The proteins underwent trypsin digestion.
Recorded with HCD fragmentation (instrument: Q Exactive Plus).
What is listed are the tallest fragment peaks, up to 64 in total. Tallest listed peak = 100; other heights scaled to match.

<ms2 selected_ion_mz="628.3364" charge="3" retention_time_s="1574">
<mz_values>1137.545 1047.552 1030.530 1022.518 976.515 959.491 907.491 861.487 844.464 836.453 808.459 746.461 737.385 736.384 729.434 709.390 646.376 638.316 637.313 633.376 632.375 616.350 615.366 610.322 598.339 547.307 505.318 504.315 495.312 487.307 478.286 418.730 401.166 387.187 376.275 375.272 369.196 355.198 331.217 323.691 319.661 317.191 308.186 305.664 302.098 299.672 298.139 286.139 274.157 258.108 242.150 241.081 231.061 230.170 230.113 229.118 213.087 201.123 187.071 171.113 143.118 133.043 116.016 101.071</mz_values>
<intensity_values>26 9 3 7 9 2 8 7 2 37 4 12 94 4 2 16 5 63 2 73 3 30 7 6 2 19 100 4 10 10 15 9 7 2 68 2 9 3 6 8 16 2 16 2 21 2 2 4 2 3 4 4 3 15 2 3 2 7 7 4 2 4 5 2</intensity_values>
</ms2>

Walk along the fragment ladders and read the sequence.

Since the precursor at m/z 628.3364 has charge 3+, its neutral mass is 1881.987 Da.

Reading from the C-terminal end, the y series starts at water plus a proton (19.018):
y1 376.275: +357.257 = K(+229.16)
y2 505.318: +129.043 = E
y3 633.376: +128.058 = Q
y4 746.461: +113.085 = L/I
y5 861.487: +115.026 = D
y6 976.515: +115.028 = D
y7 1047.552: +71.037 = A
From the last y ion to the intact peptide (MH+): 835.44 = a gap, not read here

With a proton (1.007) as the starting point, the b ladder from the N-terminus reads:
b1 331.217: +330.210 = T with the terminal +229.16
b2 478.286: +147.069 = F
b3 638.316: +160.030 = C(+57.02)
b4 737.385: +99.069 = V
b5 836.453: +99.068 = V
b6 907.491: +71.038 = A
b7 1022.518: +115.027 = D
b8 1137.545: +115.027 = D

We match the spectrum to (+229.16)-TFC(+57.02)VVADDLQEK(+229.16), calculated mass 1881.991 Da. Telling L from I takes more than these masses.

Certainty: 0.99
Matched peaks:
- Imm-Q, 101.07
- Imm-C(cam), 133.04
- internal VA-CO, 143.12
- internal VA, 171.11
- internal AD, 187.07
- internal DL-CO, 201.12
- internal DL, 229.12
- internal QE-CO, 230.11
- tag ion, 230.17
- internal DD, 231.06
- internal LQ, 242.15
- internal QE, 258.11
- internal VAD, 286.14
- internal ADD, 302.10
- y_3-H2O++, 308.19
- y_3++, 317.19
- b_1, 331.22
- y_1, 376.28
- internal VADD, 401.17
- b_2, 478.29
- y_2-H2O, 487.31
- y_2, 505.32
- a_3, 610.32
- y_3-H2O, 615.37
- y_3-NH3, 616.35
- y_3, 633.38
- b_3, 638.32
- a_4, 709.39
- y_4-NH3, 729.43
- b_4, 737.39
- y_4, 746.46
- a_5, 808.46
- b_5, 836.45
- y_5-NH3, 844.46
- y_5, 861.49
- b_6, 907.49
- y_6-NH3, 959.49
- y_6, 976.52
- b_7, 1022.52
- y_7-NH3, 1030.53
- y_7, 1047.55
- b_8, 1137.55